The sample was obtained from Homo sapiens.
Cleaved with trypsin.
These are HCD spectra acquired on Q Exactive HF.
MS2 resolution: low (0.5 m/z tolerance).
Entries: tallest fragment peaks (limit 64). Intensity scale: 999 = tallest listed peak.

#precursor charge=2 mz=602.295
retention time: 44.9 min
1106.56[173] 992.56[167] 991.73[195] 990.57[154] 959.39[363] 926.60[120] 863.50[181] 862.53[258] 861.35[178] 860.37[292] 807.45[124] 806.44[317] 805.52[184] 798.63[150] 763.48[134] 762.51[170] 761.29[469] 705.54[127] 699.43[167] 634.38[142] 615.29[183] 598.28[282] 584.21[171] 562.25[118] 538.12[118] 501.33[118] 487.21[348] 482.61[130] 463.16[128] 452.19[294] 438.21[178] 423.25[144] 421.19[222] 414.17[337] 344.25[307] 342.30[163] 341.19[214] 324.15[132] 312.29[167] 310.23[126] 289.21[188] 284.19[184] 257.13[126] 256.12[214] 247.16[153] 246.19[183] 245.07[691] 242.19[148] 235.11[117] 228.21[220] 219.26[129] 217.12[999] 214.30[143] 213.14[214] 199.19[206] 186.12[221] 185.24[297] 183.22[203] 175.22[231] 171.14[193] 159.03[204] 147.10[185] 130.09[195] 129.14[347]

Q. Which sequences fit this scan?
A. PFVVYC(cam)QYK, probability 99%

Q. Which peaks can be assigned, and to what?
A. 129.14 y1-18; 147.10 y1; 217.12 a2; 245.07 b2; 310.23 y2; 344.25 b3; 421.19 y3-17; 438.21 y3; 598.28 y4; 761.29 y5; 860.37 y6; 861.35 y6+i; 959.39 y7; 1106.56 y8

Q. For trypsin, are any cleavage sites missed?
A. There are none.

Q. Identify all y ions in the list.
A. y1, y2, y3, y4, y5, y6, y7 and y8.

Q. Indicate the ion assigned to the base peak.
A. The peak at m/z 217.12 is the ion a2, which here means the first 2 residues (PF), charge 1+, minus CO.